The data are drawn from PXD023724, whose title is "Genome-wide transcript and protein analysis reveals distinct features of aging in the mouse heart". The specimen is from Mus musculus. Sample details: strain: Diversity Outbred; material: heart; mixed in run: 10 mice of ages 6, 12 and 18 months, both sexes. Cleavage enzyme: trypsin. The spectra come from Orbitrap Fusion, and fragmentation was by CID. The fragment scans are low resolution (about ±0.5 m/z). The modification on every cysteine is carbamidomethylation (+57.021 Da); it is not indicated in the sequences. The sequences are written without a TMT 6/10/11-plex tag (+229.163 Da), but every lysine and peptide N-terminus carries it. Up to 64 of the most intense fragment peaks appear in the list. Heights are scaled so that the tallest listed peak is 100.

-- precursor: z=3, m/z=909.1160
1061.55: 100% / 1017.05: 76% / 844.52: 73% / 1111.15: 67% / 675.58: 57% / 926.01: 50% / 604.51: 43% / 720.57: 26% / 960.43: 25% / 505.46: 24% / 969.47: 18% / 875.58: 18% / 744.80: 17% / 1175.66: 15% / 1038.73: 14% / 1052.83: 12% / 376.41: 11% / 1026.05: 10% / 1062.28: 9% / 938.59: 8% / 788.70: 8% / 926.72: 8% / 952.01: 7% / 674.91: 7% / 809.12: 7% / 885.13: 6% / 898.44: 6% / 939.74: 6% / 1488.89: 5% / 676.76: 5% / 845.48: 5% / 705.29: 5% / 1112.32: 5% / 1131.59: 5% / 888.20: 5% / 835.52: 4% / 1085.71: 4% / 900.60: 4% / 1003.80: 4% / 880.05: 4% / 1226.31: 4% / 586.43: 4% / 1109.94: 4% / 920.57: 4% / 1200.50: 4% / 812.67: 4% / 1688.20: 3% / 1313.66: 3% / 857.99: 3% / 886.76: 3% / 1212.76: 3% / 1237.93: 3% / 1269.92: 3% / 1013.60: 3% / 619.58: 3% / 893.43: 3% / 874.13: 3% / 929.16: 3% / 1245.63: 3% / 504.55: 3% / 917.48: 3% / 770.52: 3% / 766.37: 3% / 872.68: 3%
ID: LDYVSMM[+15.9949]CNEQAYSIAVEK, probability 0.85 / LDYVSM[+15.9949]MCNEQAYSIAVEK, probability 0.15
Mods: oxidation on M7
Calculated mass: 2724.3215 Da
Share of listed intensity explained: 84%
Cleavages seen: 13 of 18
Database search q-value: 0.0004
From protein: NADH dehydrogenase [ubiquinone] iron-sulfur protein 2, mitochondrial (Ndufs2, Q91WD5)
Residues: 139-157
Protein's organism: Mus musculus
Fragment matches under the best match:
m/z 376.41: y1
m/z 505.46: y2
m/z 586.43: y3-H2O
m/z 604.51: y3
m/z 619.58: y9++
m/z 675.58: y4
m/z 676.76: y4 13C
m/z 720.57: b4
m/z 744.80: b10++
m/z 788.70: y5
m/z 809.12: b11++
m/z 835.52: b12-H2O++
m/z 844.52: b12++
m/z 875.58: y6
m/z 920.57: b6-H2O
m/z 926.01: b13++
m/z 938.59: b6
m/z 939.74: b6 13C
m/z 960.43: y14++ or b14-H2O++
m/z 969.47: b14++
m/z 1003.80: y15++
m/z 1017.05: b15-H2O++
m/z 1026.05: b15++
m/z 1038.73: y7
m/z 1052.83: b16-H2O++ or y16++
m/z 1061.55: b16++
m/z 1085.71: b7
m/z 1111.15: b17++
m/z 1175.66: b18++
m/z 1237.93: y9
m/z 1245.63: b8
m/z 1488.89: b10